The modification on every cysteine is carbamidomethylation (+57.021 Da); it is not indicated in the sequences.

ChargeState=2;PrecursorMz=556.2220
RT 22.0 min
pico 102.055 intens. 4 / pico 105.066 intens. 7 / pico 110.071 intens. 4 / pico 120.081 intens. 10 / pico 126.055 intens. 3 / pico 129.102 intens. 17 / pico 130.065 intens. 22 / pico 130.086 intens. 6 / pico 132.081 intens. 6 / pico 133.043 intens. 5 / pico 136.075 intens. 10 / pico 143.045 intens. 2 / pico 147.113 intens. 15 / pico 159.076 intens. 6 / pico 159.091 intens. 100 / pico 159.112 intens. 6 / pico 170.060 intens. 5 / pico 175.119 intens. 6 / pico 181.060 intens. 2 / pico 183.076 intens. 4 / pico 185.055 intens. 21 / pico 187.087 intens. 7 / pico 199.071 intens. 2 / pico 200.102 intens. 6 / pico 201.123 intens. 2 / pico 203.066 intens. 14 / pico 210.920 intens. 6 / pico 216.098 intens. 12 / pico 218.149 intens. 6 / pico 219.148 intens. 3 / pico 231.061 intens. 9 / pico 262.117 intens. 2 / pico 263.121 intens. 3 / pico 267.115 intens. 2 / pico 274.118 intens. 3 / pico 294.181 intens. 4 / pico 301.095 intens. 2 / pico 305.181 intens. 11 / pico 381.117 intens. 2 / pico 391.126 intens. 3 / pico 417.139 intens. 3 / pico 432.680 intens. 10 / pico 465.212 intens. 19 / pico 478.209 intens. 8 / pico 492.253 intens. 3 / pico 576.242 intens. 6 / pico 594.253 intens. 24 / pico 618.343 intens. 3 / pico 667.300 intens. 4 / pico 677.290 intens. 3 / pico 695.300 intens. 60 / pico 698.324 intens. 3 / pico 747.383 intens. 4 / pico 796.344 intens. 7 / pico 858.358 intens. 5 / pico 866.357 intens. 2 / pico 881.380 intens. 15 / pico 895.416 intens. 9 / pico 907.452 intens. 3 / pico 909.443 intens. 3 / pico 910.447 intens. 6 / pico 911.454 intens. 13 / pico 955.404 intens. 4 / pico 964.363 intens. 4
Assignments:
- 147.113: y1
- 218.149: y2
- 305.181: y3
- 465.212: y4
- 594.253: y5
- 695.300: y6
- 881.380: y7
- 231.061: b2
- 417.139: b3
- 129.102: y1-H2O
- 130.086: y1-NH3
- 201.123: y2-NH3
- 576.242: y5-H2O
- 677.290: y6-H2O
- 432.680: y7-NH3²⁺
- 203.066: a2
- 159.076: SA internal
- 391.126: TEC internal
- 102.055: Imm-E
- 133.043: Imm-C(cam)
- 159.091: Imm-W
Peptide: DDWTECSAK
Conf.: very high
Precursor error: +0.6 ppm
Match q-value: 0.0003
Protein match: Hemicentin-1-like (LOC116296164, A0A6P8I5H0)
Position in protein: 118-126

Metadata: The sample analysed here came from Actinia fragacea. Sample details: material: nematocysts; extract: SDT buffer protein extract, trypsin digest. Digestion protease: trypsin. Instrument | Q Exactive HF.